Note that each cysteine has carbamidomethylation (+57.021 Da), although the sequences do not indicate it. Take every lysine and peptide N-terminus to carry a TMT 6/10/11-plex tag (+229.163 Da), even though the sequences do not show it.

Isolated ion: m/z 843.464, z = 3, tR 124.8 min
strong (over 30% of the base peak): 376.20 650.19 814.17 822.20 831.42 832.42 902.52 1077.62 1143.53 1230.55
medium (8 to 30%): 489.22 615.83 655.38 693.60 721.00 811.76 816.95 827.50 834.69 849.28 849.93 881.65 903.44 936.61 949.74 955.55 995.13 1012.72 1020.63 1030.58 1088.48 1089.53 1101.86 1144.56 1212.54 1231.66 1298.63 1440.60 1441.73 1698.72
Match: TTVVNDNGLSPIWAPTQEK
Probability correct: 90%
PTMs: only the fixed ones | Calculated mass: 2527.3688 Da | Explained intensity: 70% | Source protein: 1-phosphatidylinositol 4,5-bisphosphate phosphodiesterase gamma-2 (PLCG2, P16885) | Residues: 1101-1119 | Precursor neutral mass: 2527.370 Da | Order taken from the database: T1-V4, N5-G8, P11-I12, P15-Q17
Fragment ions: 376.20: y1; 615.83: b10^2; 650.19: y9^2; 655.38: b11-H2O^2; 693.60: y10^2; 721.00: b12^2; 814.17: b13^2; 831.42: y5; 832.42: y5 M+1; 849.93: b14^2; 902.52: y6; 949.74: y15^2; 1012.72: b17^2; 1030.58: b8; 1088.48: y7; 1089.53: y7 M+1; 1143.53: b9; 1144.56: b9 M+1; 1212.54: b10-H2O; 1230.55: b10; 1231.66: b10 M+1; 1298.63: y9; 1440.60: b12

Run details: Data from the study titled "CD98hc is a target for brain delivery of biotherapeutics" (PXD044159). The analysed material came from Homo sapiens. Proteolysis was carried out with trypsin. MS/MS on Orbitrap Fusion, fragmentation by CID. Fragment masses are of low resolution, good to about 0.5 m/z.